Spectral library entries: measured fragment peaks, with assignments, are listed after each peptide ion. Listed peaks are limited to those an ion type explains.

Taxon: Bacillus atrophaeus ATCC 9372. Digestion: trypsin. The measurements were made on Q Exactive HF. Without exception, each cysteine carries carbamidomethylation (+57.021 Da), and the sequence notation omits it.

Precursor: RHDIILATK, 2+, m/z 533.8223
<pre>
84.08=51 <imm(K-NH3)>
86.10=70 <imm(L/I)>
129.10=81 <y1-H2O>
130.09=47 <y1-NH3>
147.11=95 <y1>
230.15=28 <y2-H2O>
248.16=100 <y2>
409.19=24 <b3>
522.28=49 <b4>
635.36=63 <b5>
748.45=54 <b6>
819.49=51 <b7>
</pre>
How sure: 99%